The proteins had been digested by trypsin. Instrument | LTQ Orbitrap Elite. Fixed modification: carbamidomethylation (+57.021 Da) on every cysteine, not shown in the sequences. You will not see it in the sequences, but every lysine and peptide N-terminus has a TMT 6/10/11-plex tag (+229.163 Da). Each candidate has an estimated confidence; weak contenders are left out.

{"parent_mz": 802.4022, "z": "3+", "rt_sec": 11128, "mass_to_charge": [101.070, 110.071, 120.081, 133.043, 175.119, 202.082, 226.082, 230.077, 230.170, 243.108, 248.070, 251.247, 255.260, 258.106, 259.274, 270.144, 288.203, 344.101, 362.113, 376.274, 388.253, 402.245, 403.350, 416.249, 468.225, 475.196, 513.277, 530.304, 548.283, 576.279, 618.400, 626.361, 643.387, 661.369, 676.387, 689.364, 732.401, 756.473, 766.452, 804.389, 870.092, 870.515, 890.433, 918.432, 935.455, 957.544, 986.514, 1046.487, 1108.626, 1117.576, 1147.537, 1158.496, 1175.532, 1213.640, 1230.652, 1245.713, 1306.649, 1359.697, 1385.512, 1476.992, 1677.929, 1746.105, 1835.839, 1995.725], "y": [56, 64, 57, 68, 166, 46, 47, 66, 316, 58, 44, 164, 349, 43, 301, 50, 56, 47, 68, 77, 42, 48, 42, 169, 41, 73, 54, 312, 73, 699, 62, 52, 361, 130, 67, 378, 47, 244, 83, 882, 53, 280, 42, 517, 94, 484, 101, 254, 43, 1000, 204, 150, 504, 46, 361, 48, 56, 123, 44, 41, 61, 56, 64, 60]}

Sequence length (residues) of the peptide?
17 residues in total.

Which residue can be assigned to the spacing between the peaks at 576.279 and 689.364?
Taking the difference yields 113.085, in agreement with leucine or isoleucine (L/I), residue mass 113.084.

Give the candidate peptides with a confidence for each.
WCLDNQEICSNLIQNLR
Match probability: 99%

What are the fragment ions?
175.119 is y1, 288.203 is y2, 402.245 is y3, 530.304 is y4, 643.387 is y5, 756.473 is y6, 870.515 is y7, 957.544 is y8, 1117.576 is y9, 1230.652 is y10, 1359.697 is y11, 416.249 is b1, 576.279 is b2, 689.364 is b3, 804.389 is b4, 918.432 is b5, 1046.487 is b6, 1175.532 is b7, 513.277 is y4-NH3, 626.361 is y5-NH3, 1213.640 is y10-NH3, 1158.496 is b7-NH3, 388.253 is a1, 548.283 is a2, 661.369 is a3, 890.433 is a5, 1147.537 is a7, 202.082 is internal SN, 230.077 is internal DN, 243.108 is internal NQ, 248.070 is internal CS, 258.106 is internal QE, 344.101 is internal CSN-H2O, 362.113 is internal CSN, 475.196 is internal ICSN, 101.070 is Q immonium, 133.043 is C(cam) immonium, 230.170 is cleaved tag

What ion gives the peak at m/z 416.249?
Identity of m/z 416.249: b1 - the first residue (W), charge 1+.

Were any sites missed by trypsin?
No.

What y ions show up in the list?
y1, y2, y3, y4, y5, y6, y7, y8, y9, y10 and y11.